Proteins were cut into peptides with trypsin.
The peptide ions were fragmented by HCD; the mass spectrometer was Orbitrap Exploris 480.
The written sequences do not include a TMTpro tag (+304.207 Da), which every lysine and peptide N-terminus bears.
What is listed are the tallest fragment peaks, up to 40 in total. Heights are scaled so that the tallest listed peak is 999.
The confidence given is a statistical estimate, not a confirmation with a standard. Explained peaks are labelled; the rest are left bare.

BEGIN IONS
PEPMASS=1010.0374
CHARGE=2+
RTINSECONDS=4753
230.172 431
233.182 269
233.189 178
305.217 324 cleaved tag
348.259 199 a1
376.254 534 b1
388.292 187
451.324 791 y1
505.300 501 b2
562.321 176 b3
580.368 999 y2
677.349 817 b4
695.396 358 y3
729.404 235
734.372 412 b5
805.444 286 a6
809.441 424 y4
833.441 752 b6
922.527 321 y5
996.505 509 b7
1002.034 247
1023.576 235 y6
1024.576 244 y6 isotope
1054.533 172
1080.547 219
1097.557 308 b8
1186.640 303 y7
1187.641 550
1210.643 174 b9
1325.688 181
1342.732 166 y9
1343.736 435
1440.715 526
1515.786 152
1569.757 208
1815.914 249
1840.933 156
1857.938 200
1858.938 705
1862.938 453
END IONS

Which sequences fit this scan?
AEGDGVYTLNDEK - very strong, 99%

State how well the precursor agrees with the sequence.
Compared with the calculated m/z (1010.0299), the error amounts to +7.4 ppm.

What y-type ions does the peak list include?
y1, y2, y3, y4, y5, y6, y7 and y9.

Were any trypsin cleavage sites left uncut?
Missed sites: 0.